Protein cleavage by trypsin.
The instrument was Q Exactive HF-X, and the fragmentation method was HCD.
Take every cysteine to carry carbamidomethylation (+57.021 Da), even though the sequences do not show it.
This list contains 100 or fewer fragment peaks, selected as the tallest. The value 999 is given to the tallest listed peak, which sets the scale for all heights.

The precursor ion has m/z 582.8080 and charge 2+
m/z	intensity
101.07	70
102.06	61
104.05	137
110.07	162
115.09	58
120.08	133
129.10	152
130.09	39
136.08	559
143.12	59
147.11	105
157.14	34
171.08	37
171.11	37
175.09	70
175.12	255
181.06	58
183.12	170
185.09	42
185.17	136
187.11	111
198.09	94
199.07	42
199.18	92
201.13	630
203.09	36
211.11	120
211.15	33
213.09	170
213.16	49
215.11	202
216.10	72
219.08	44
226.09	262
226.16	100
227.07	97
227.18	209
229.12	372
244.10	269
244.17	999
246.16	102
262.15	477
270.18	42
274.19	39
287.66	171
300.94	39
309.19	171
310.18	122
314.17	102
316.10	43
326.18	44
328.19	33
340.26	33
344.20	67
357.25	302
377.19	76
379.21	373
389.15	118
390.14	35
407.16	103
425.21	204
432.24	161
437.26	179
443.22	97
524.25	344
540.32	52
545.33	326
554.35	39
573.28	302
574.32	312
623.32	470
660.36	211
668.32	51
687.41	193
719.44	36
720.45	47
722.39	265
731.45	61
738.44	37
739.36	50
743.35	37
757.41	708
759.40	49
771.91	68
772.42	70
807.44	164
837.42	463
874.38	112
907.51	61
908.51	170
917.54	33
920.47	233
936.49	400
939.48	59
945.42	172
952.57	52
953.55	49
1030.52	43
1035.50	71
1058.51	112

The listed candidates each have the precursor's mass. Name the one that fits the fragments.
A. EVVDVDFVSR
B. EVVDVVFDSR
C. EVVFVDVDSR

Candidate B, EVVDVVFDSR.

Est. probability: 99%
Peaks accounted for:
  175.12 y1
  262.15 y2
  377.19 y3
  524.25 y4
  623.32 y5
  722.39 y6
  837.42 y7
  936.49 y8
  229.12 b2
  328.19 b3
  443.22 b4
  211.11 b2-18
  310.18 b3-18
  425.21 b4-18
  102.06 a1
  201.13 a2
  314.17 int VVD
  120.08 F immonium
Likely interfering peptide: QDYPDLWAR, charge 2, m/z 582.29; its peaks: b2 244.10, y2 246.16, b3 407.16, y3 432.24, y4 545.33, y5 660.36, y6 757.41, y7 920.47, y8 1035.50